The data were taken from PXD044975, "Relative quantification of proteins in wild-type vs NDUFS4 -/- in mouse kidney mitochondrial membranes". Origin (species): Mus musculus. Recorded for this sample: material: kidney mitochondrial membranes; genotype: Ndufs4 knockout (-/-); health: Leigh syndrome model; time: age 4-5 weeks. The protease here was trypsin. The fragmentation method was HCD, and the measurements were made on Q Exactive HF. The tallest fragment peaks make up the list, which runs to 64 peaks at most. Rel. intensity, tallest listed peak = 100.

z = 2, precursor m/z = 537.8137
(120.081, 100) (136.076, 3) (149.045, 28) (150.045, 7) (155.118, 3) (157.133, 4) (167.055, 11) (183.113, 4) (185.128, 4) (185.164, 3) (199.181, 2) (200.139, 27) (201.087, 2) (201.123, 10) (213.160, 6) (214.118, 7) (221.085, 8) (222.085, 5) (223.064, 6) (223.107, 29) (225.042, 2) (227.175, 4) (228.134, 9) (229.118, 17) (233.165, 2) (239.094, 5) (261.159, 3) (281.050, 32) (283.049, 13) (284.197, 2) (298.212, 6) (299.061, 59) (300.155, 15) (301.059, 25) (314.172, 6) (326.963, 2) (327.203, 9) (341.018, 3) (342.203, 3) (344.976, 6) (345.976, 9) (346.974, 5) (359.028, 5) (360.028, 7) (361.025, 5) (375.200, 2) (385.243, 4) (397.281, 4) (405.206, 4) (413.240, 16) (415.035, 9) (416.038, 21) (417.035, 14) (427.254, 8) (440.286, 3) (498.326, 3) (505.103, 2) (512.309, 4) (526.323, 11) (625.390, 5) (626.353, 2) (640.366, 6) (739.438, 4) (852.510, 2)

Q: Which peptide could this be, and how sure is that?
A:
1) VEAILVNIFG (very strong)

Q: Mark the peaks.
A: 223.107 is y2, 229.118 is b2, 300.155 is b3, 413.240 is b4, 526.323 is b5, 625.390 is b6, 739.438 is b7, 852.510 is b8, 201.123 is a2, 385.243 is a4, 498.326 is a5, 298.212 is internal AIL, 314.172 is internal EAI, 327.203 is internal LVN, 375.200 is internal NIF, 397.281 is internal AILV, 427.254 is internal EAIL, 440.286 is internal ILVN, 120.081 is immonium F

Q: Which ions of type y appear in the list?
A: y2.